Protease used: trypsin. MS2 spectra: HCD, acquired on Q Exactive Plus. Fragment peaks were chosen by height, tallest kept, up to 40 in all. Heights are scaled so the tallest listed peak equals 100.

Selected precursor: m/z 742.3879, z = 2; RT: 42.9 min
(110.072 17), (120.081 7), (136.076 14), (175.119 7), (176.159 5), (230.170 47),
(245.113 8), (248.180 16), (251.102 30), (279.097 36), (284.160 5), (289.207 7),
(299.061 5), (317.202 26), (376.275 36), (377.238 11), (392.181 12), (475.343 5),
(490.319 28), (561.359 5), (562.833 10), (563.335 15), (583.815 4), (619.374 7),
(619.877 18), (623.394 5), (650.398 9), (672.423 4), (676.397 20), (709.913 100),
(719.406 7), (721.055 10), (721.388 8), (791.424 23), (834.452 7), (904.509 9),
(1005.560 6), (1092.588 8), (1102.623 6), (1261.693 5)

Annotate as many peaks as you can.
imm(Y)	136.076
intact tag	230.170
a2	251.102
b2	279.097
y1	376.275
b3	392.181
y2	490.319
y3	676.397
y4	791.424
y5	904.509
y6	1005.560
y7	1092.588

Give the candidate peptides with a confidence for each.
DYLSTLDWNK(tmt)
P(correct): 99%

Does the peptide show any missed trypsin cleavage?
No missed sites.

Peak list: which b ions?
b2 and b3.